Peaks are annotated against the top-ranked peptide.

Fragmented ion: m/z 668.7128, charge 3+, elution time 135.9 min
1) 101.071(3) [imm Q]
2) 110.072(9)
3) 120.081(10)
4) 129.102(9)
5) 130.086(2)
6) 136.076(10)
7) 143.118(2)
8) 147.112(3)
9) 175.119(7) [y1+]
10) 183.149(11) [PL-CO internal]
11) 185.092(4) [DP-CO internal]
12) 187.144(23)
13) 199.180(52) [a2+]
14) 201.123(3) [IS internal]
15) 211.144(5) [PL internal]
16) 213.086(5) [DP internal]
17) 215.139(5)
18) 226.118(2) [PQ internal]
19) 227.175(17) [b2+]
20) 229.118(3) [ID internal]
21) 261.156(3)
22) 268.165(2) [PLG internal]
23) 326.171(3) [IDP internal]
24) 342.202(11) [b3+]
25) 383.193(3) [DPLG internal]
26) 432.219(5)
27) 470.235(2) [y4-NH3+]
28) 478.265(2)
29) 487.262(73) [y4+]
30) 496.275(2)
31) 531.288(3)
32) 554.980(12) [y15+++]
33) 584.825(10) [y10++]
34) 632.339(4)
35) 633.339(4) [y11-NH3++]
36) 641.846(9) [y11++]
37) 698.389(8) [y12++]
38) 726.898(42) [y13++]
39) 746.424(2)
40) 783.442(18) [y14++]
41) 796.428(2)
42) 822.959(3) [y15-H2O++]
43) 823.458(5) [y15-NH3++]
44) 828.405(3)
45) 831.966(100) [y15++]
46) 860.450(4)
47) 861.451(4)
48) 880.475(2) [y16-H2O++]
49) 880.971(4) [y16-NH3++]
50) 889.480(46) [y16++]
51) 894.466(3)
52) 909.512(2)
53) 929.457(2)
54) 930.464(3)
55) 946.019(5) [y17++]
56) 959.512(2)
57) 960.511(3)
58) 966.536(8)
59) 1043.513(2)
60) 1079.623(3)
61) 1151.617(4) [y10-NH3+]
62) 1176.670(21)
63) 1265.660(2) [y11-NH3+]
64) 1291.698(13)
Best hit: IIDPLGLNPLISRDPQSR
Estimated probability: 0.99
Mods: none
Elemental formula: C88H150N26O27
Monoisotopic mass: 2003.1164 Da
Precursor error: +0.1 ppm
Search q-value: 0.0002
Measured neutral mass: 2003.117 Da

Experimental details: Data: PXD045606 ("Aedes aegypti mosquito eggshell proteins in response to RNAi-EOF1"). Biological source: Aedes aegypti aegypti. Aedes aegypti females were injected with dsRNA against eggshell organizing factor 1 (EOF1) or a firefly luciferase control, then blood fed. Eggshells from mature follicles were isolated and their proteins compared by proteomics to find proteins changed by EOF1 knockdown. The sample: material: eggshell from mature ovarian follicles; extract: 6 M guanidine hydrochloride extraction, gel band; time: 4 days after blood meal. Proteolysis: trypsin. The instrument in this experiment was Q Exactive Plus.